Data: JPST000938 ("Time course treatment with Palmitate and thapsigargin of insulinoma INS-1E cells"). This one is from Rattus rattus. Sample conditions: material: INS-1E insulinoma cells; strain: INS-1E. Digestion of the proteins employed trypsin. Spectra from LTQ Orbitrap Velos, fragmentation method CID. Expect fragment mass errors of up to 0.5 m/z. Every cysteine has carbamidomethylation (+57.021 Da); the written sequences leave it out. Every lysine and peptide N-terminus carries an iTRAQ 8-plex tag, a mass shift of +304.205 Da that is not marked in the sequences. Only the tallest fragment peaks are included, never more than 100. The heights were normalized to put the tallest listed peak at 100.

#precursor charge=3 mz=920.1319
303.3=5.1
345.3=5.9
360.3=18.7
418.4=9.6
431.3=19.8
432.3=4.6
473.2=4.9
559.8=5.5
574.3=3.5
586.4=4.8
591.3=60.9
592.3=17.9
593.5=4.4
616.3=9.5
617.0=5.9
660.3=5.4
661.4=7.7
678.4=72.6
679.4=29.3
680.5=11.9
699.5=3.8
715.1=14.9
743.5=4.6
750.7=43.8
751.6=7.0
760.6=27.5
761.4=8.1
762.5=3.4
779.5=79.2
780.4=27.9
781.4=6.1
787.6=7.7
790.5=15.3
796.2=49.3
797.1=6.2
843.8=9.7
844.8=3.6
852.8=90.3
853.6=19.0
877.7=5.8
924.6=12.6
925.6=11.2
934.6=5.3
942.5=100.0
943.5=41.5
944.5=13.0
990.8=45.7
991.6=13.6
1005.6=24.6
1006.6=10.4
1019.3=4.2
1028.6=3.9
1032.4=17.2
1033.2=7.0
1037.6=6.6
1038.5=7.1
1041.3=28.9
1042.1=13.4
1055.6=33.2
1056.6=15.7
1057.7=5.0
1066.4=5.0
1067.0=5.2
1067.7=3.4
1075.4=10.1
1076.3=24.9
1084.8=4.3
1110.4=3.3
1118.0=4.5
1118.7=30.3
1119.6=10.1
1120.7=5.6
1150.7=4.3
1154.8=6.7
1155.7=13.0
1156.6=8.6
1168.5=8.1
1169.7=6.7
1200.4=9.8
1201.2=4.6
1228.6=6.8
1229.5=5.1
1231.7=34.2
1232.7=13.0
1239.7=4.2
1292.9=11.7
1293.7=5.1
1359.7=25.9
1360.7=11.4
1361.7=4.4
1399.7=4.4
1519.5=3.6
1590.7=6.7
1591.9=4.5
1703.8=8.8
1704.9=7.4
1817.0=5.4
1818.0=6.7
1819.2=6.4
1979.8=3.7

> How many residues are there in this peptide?
It contains 22 residues.

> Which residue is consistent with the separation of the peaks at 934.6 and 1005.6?
Peak-to-peak difference 71.0; matches alanine (A), residue mass 71.0.

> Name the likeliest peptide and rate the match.
LNEESGALLQCALLYTSCAGQR 99%

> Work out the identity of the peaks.
303.3 → y2
360.3 → y3
418.4 → b1
431.3 → y4
432.3 → y4 isotope
574.3 → y5-NH3
591.3 → y5
592.3 → y5 isotope
660.3 → y6-H2O
661.4 → b3
678.4 → y6
679.4 → y6 isotope
760.6 → b11 2+
779.5 → y7
780.4 → y7 isotope
790.5 → b4
796.2 → b12 2+
852.8 → b13 2+
924.6 → y8-H2O
934.6 → b6
942.5 → y8
943.5 → y8 isotope
990.8 → b15 2+
1005.6 → b7
1006.6 → b7 isotope
1037.6 → y9-H2O
1038.5 → y9-NH3
1041.3 → b16 2+
1055.6 → y9
1056.6 → y9 isotope
1084.8 → b17 2+
1118.7 → b8
1119.6 → b8 isotope
1150.7 → y10-H2O
1155.7 → b18-H2O 2+
1168.5 → y10
1169.7 → y10 isotope
1200.4 → b19 2+
1228.6 → b20 2+
1231.7 → b9
1232.7 → b9 isotope
1239.7 → y11
1292.9 → b21 2+
1359.7 → b10
1360.7 → b10 isotope
1399.7 → y12
1590.7 → b12
1591.9 → b12 isotope
1817.0 → b14
1818.0 → b14 isotope

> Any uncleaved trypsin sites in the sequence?
No.

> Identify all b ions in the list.
b1, b3, b4, b6, b7, b8, b9, b10, b11, b12, b13, b14, b15, b16, b17, b19, b20 and b21.

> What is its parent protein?
SEC24 homolog C, COPII coat complex component (Sec24c, A0A0G2K626, Rattus norvegicus), residues 823 to 844.